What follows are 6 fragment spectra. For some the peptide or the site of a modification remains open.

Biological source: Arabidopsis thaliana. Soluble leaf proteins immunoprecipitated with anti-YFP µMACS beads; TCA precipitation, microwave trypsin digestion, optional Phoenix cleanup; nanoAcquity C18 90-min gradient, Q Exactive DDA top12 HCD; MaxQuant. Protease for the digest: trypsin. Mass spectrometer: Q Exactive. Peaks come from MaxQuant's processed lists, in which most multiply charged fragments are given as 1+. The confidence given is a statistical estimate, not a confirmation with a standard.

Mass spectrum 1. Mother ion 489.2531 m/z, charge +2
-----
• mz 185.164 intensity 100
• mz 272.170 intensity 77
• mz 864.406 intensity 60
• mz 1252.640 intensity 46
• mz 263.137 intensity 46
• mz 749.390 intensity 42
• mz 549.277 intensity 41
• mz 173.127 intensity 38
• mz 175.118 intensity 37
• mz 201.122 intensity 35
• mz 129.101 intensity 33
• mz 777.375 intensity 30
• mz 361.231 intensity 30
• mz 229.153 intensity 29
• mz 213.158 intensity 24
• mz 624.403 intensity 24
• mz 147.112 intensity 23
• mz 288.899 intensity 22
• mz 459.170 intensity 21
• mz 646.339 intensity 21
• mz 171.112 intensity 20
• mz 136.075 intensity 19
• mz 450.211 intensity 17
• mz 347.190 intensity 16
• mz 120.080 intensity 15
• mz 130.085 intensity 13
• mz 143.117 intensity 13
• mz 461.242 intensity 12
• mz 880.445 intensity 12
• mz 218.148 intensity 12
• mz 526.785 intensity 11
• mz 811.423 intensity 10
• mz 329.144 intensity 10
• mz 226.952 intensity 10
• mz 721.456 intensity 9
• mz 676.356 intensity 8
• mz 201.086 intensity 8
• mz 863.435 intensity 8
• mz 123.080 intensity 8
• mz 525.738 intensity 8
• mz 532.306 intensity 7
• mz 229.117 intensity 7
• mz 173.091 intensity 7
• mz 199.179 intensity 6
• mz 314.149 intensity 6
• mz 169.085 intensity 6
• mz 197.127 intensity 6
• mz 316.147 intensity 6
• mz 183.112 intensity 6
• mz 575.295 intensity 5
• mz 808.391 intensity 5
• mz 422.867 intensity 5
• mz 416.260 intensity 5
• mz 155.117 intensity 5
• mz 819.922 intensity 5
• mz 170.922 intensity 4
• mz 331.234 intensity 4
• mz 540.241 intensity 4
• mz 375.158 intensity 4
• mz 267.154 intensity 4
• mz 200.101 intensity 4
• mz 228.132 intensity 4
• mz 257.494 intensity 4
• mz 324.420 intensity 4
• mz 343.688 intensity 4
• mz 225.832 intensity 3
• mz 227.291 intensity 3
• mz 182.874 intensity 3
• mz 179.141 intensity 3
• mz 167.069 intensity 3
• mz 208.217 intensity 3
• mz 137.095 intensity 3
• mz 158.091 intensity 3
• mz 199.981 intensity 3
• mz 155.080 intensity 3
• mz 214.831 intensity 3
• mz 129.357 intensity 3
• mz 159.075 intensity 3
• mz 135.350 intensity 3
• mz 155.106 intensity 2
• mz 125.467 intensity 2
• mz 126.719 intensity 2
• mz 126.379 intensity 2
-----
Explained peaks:
y1-H2O	129.10
y1-NH3	130.09
y1	147.11
a2	173.13
b2-H2O	183.11
b2	201.12
b3-H2O	314.15
y3	347.19
y5	575.30
y6	646.34
y7	777.38
y8	864.41
Candidate: LSMADIAEK
ID confidence: near certain
Modified residues: none; Precursor mass error: +1.8 ppm; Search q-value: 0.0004

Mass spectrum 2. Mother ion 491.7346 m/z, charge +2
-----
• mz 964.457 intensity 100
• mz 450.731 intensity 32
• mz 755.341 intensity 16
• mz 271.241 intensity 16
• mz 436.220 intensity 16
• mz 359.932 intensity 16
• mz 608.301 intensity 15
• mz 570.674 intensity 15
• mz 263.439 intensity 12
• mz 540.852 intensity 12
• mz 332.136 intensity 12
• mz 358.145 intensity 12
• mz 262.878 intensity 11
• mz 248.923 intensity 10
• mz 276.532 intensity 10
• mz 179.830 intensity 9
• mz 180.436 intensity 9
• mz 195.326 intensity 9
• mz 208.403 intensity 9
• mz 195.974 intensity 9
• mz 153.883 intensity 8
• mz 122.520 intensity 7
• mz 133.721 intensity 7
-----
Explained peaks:
b3-NH3	358.15
y4	436.22
y6	608.30
y7	755.34
Candidate: QVM(+15.99)TASSSR
ID confidence: very likely
Modified residues: oxidation on M3; Precursor mass error: -0.3 ppm; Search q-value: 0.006

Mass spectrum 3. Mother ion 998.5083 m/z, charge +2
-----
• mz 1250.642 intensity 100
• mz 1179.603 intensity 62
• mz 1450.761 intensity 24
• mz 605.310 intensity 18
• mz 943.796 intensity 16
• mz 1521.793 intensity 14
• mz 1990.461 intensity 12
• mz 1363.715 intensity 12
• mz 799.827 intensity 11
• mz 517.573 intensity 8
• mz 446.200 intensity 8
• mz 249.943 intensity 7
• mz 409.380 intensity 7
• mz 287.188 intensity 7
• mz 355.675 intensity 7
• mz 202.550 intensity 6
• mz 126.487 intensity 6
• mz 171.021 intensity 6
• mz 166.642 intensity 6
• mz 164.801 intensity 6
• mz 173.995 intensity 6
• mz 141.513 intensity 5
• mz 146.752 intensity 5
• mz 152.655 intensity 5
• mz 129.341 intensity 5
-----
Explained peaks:
y5	605.31
y11	1179.60
y12	1250.64
y13	1363.72
y14	1450.76
y15	1521.79
Candidate: GASTSAASLASSLSSLTIEDK
ID confidence: very likely
Modified residues: none; Precursor mass error: +0.6 ppm; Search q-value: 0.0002

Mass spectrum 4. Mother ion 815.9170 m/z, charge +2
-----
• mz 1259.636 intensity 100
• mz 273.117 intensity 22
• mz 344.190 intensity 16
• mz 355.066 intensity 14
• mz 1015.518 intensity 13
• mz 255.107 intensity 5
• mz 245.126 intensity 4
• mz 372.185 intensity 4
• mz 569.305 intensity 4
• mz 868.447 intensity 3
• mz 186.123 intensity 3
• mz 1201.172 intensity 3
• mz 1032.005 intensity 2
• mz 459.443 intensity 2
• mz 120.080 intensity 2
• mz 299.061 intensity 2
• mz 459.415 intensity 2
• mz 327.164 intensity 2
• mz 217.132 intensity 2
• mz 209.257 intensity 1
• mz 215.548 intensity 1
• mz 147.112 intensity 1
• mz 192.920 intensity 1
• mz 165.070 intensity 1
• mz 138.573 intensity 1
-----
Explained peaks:
imm(F)	120.08
y1	147.11
internal PF-CO	217.13
internal PF	245.13
b3-H2O	255.11
b3	273.12
a4	344.19
b4	372.19
y5	569.31
y8	868.45
y9	1015.52
y11	1259.64
Candidate: ASNVPFFGEIFGAFK
ID confidence: very likely
Modified residues: none; Precursor mass error: +0.2 ppm; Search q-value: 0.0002

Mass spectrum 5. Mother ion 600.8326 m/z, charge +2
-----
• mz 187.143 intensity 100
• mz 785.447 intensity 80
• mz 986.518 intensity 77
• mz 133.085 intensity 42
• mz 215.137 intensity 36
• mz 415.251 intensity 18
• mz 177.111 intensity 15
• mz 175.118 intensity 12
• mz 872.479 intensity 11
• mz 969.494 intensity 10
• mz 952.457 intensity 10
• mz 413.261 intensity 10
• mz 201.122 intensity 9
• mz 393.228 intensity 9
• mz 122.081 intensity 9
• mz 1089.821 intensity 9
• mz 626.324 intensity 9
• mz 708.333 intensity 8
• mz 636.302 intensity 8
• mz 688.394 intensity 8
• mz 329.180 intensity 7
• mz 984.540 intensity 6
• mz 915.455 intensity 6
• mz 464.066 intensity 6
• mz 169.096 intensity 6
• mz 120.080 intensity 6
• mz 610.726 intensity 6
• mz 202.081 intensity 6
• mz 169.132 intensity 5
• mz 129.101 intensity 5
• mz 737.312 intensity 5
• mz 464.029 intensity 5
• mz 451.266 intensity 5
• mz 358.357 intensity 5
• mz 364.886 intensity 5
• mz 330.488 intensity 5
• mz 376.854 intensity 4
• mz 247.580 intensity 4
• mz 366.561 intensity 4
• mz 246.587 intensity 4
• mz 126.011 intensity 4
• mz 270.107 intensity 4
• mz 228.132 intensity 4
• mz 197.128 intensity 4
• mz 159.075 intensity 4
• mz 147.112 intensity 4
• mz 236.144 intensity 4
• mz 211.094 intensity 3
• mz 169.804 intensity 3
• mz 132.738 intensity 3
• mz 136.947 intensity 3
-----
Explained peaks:
y1-H2O	129.10
y1	147.11
a2	187.14
b2-H2O	197.13
internal VT	201.12
internal NS	202.08
b2	215.14
internal IN	228.13
b3	329.18
y8^2	393.23
y7	688.39
y8	785.45
y9	872.48
y10-NH3	969.49
y10	986.52
Candidate: TINSPGVTNGLK
ID confidence: very likely
Modified residues: none; Precursor mass error: -0.3 ppm; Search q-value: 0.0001

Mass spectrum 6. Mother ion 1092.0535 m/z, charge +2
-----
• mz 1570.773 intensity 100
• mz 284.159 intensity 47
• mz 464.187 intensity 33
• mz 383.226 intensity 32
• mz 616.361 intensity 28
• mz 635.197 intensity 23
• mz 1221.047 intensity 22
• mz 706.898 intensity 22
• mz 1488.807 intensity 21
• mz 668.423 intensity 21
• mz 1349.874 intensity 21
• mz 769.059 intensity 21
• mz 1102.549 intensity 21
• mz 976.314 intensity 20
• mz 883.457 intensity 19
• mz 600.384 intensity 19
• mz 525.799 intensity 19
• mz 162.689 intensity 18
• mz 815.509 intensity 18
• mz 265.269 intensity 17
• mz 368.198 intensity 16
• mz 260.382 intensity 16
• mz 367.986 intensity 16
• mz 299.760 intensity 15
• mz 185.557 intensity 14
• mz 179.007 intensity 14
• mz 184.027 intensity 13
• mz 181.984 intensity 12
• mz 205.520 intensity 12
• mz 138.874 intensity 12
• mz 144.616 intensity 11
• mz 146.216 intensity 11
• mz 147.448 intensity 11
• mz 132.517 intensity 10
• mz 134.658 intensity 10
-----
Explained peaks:
b3	284.16
b4	383.23
y6	616.36
y9-H2O	883.46
y15	1570.77
Candidate: (+42.01)-AGIVTEPWSVAENGNPSITAK
ID confidence: toss-up